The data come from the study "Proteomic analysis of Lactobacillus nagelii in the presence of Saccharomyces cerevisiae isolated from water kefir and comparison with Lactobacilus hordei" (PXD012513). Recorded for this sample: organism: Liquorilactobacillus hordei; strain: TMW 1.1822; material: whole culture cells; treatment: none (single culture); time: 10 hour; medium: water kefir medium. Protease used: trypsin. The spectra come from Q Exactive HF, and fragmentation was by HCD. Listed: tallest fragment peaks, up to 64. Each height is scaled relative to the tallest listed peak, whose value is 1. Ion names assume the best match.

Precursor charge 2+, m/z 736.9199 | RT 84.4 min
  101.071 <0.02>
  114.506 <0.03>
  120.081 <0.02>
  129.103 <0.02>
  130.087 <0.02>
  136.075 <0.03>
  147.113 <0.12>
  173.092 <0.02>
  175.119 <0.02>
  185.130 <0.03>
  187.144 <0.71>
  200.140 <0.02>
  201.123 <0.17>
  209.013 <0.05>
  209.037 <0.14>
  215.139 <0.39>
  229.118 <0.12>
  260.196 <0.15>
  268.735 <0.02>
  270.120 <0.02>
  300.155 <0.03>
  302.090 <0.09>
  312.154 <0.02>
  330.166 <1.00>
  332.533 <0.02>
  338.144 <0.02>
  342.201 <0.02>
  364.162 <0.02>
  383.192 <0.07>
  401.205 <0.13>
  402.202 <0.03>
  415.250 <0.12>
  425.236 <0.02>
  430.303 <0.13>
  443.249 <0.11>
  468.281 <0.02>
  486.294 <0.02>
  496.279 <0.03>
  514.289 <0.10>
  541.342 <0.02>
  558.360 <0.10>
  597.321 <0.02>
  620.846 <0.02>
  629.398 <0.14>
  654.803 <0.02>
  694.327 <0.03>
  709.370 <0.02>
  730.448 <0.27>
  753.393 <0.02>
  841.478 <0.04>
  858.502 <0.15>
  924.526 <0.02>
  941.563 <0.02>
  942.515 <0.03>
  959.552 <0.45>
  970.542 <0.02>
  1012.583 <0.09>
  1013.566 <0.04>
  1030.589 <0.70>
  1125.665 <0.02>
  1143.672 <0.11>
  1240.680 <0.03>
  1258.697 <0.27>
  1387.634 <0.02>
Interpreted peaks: y1 (147.11), y2 (260.20), y4 (430.30), y5 (558.36), y6 (629.40), y7 (730.45), y8 (858.50), y9 (959.55), y10 (1030.59), y11 (1143.67), y12 (1258.70), b2 (215.14), b3 (330.17), b4 (443.25), b5 (514.29), y1-H2O (129.10), y1-NH3 (130.09), y8-NH3 (841.48), y10-H2O (1012.58), y10-NH3 (1013.57), y11-H2O (1125.67), y12-H2O (1240.68), y12-H2O++ (620.85), b3-H2O (312.15), b4-H2O (425.24), b5-H2O (496.28), b6-H2O (597.32), a2 (187.14), a5 (486.29), internal AT (173.09), internal IA (185.13), internal LD-CO (201.12), internal LD (229.12), internal DIA (300.16), internal LDI (342.20), internal DIAT (401.21), Imm-Q (101.07)
Assignment: TLDIATQTAQGILK
Estimated confidence: 0.99
Molecular formula: C64H113N17O22
Error: +0.4 ppm
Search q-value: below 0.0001
From protein: Ribonuclease Y (rny, A0A3Q8CYA6)
Organism: Liquorilactobacillus hordei
Order taken from the database: T1-L2, G11-I12